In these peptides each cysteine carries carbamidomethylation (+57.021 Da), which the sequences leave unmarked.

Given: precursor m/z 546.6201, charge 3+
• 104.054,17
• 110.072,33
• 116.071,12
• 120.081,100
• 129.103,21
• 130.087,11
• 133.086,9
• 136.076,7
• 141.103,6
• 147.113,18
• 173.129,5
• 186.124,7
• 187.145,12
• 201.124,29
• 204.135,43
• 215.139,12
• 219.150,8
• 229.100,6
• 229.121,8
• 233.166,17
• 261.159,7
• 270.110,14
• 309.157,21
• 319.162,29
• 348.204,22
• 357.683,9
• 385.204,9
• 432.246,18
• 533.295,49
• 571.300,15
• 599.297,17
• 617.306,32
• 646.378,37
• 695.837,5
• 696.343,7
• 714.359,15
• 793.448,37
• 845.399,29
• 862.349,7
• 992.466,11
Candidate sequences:
* PLHPGDPMFLTLDGK: 99%
Modifications: none; Chemical formula: C75H116N18O21S; Calculated monoisotopic mass: 1636.8283 Da; Precursor neutral mass: 1636.838 Da
Annotated peaks: 147.113 [y1]; 204.135 [y2]; 319.162 [y3]; 432.246 [y4]; 533.295 [y5]; 646.378 [y6]; 793.448 [y7]; 348.204 [b3]; 617.306 [b6]; 309.157 [b6^2+]; 714.359 [b7]; 357.683 [b7^2+]; 845.399 [b8]; 992.466 [b9]; 129.103 [y1-H2O]; 130.087 [y1-NH3]; 186.124 [y2-H2O]; 599.297 [b6-H2O]; 696.343 [b7-H2O]; 187.145 [int. LT-CO]; 201.124 [int. LD-CO]; 215.139 [int. LT]; 229.100 [int. PM]; 229.121 [int. LD]; 233.166 [int. FL-CO]; 261.159 [int. FL]; 270.110 [int. PGD]; 104.054 [M immonium]; 110.072 [H immonium]; 120.081 [F immonium]

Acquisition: The sample is from Homo sapiens. The sample: method: Q Exactive, LC-MS/MS. Proteins were cut into peptides with trypsin. The spectra were recorded with HCD fragmentation.